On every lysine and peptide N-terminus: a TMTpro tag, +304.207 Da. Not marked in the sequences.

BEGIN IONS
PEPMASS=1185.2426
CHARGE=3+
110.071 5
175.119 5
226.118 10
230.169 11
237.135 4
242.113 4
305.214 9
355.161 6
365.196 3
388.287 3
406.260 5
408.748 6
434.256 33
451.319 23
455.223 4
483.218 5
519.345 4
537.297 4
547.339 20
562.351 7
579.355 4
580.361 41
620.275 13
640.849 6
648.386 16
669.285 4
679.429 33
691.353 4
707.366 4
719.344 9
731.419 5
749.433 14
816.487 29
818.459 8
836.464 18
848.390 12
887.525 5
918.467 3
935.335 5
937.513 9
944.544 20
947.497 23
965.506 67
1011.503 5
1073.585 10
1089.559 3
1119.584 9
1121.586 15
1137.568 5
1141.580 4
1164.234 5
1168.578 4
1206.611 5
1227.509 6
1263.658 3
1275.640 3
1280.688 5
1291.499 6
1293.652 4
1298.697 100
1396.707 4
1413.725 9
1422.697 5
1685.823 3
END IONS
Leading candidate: EITTSEPGSSEM[Oxidation]GASDQLDPQEGAHVEK, 0.99
Mods: oxidation on M12 | Elemental formula: C135[13C]14H239N35[15N]4O58S | Theoretical neutral mass: 3552.7023 Da | Mass error: +1.0 ppm | Bonds covered: 19 of 27 | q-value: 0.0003
Matched peaks: 451.319 = y1 +K, 580.361 = y2 +E, 679.429 = y3 +V, 816.487 = y4 +H, 408.748 = y4^2+, 887.525 = y5 +A, 944.544 = y6 +G, 1073.585 = y7 +E, 537.297 = y7^2+, 1298.697 = y9 +PQ, 1413.725 = y10 +D, 707.366 = y10^2+, 434.256 = b1 +E, 547.339 = b2 +I, 648.386 = b3 +T, 749.433 = b4 +T, 836.464 = b5 +S, 965.506 = b6 +E, 1119.584 = b8 +PG, 1206.611 = b9 +S, 1293.652 = b10 +S, 1422.697 = b11 +E, 562.351 = y2-H2O, 1280.688 = y9-H2O, 640.849 = y9-H2O^2+, 1396.707 = y10-NH3, 731.419 = b4-H2O, 818.459 = b5-H2O, 947.497 = b6-H2O, 1275.640 = b10-H2O, 406.260 = a1, 519.345 = a2, 937.513 = a6, 226.118 = PQ internal, 237.135 = HV internal, 242.113 = PGS internal, 355.161 = PQE internal, 483.218 = PQEGA internal, 620.275 = PQEGAH internal, 110.071 = imm. H, 305.214 = intact tag

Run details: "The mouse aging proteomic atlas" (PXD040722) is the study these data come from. The sample under study is from Mus musculus. Conditions of this sample: strain: C57BL/6J; genotype: wild type; mixed in run: ages 6, 15, 24 and 30 months. The digesting enzyme was trypsin. The peptides were measured on Orbitrap Fusion Lumos.